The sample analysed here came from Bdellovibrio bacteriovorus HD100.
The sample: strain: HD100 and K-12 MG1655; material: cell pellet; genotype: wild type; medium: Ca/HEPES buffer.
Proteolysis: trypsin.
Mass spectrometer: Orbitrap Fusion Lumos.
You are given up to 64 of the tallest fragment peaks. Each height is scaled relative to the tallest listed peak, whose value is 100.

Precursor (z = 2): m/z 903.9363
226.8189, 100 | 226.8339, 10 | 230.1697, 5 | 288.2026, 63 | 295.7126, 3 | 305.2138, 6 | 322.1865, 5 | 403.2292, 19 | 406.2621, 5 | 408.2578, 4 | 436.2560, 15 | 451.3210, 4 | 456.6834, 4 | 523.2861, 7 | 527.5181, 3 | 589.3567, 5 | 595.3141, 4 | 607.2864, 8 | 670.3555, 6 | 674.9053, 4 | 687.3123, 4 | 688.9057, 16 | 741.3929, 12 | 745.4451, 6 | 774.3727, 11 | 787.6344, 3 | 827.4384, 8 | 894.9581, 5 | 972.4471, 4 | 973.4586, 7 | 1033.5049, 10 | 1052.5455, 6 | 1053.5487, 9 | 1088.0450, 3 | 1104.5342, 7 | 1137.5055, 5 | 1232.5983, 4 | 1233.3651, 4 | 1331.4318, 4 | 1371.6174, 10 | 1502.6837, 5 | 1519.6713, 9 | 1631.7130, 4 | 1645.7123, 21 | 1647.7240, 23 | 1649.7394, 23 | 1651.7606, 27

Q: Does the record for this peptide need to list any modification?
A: Yes. Present: a TMTpro tag on the N-terminus.

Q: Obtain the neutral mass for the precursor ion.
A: Using (m/z − 1.00728) × 2, the mass is 1805.858 Da.

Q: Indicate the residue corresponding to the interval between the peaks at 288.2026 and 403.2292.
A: A residue mass of 115.0269, that of aspartate (D), matches the observed gap of 115.0266.

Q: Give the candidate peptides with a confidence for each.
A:
1. [TMTpro]-MSFAYEAQGDDLR	99%

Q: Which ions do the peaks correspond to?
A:
y2: 288.2026
y3: 403.2292
b1: 436.2560
b4: 741.3929
y7: 774.3727
y12: 1371.6174
b6: 1033.5049
b11: 1519.6713
b2: 523.2861
b7: 1104.5342
intact tag: 305.2138
b3: 670.3555
y10: 1137.5055
b8: 1232.5983
a1: 408.2578

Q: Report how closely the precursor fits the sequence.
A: The calculated m/z is 903.9362, so the error is +0.1 ppm.

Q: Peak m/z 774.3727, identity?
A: That's y7 at m/z 774.3727, in other words the last 7 residues (AQGDDLR), charge 1+.

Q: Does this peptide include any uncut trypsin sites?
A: Zero missed sites.

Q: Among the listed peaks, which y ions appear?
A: y2, y3, y7, y10 and y12.